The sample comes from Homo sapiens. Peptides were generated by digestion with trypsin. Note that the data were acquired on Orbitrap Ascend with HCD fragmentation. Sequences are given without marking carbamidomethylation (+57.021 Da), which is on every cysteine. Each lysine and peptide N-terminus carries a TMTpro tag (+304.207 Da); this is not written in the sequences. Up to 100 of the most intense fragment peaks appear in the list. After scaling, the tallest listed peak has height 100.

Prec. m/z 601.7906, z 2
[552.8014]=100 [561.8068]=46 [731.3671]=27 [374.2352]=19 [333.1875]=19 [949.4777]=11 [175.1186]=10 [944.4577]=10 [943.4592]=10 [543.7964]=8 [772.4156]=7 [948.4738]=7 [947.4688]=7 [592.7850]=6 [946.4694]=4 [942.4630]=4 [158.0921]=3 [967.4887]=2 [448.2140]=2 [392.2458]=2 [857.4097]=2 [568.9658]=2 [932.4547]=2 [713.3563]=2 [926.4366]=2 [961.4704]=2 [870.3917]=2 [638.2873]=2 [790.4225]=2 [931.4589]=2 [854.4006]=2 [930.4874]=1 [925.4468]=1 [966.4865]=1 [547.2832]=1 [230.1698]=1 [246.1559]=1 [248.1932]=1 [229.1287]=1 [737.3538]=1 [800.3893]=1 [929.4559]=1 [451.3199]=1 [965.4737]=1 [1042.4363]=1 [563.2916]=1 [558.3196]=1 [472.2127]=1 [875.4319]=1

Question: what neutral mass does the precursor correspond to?
The value is 1201.567 Da, the product of (m/z − 1.00728) and 2.

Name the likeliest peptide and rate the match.
S[Phospho]PSVDSAR (very strong, 99%)

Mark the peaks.
m/z 175.1186: y1 +R
m/z 246.1559: y2 +A
m/z 333.1875: y3 +S
m/z 448.2140: y4 +D
m/z 547.2832: y5 +V
m/z 731.3671: y7 +PS
m/z 472.2127: b1 +S[Phospho]
m/z 870.3917: b5
m/z 158.0921: y1-NH3
m/z 229.1287: y2-NH3
m/z 713.3563: y7-H2O
m/z 558.3196: b3-H3PO4
m/z 638.2873: b3-H2O
m/z 737.3538: b4-H2O
m/z 772.4156: b5-H3PO4
m/z 930.4874: b7-H3PO4
m/z 552.8014: parent-H3PO4++
m/z 592.7850: parent-H2O++